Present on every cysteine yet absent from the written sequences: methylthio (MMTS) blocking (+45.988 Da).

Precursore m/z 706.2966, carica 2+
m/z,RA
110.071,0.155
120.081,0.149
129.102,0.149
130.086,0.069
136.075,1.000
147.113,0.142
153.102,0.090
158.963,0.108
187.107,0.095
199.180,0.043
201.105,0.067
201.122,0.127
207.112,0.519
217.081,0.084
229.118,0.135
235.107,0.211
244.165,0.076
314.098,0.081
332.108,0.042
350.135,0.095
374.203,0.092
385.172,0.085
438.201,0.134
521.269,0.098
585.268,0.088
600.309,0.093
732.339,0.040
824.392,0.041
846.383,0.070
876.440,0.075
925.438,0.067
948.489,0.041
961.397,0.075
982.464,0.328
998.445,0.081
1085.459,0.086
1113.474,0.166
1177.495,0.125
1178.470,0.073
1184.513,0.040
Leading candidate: YADTDNFFGSM[+15.9949]K [very high, 99%]
Mods: oxidation on M11 | Elemental formula: C62H86N14O22S | Theoretical neutral mass: 1410.5762 Da | Mass error: +1.7 ppm | Intensity explained: 62% | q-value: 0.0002 | Species: Saccharomyces cerevisiae | Observed mass: 1410.579 Da
Peak annotations:
- 120.081: Imm-F
- 129.102: y1-H2O
- 130.086: y1-NH3
- 136.075: Imm-Y
- 147.113: y1
- 207.112: a2
- 217.081: int(DT)
- 235.107: b2
- 314.098: int(DTD-H2O)
- 332.108: int(DTD)
- 350.135: b3
- 374.203: y4-CH4SO
- 438.201: y4
- 521.269: y5-CH4SO
- 585.268: y5
- 732.339: y6
- 846.383: y7
- 961.397: y8
- 1177.495: y10
- 1184.513: y11-CH4SO

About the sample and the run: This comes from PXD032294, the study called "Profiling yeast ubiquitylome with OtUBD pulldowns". Species: Saccharomyces cerevisiae. Recorded for this sample: material: whole cell lysate, affinity pulldown eluate; medium: YPD; time: mid-exponential phase. The peptides result from digestion with trypsin. The data come from Q Exactive.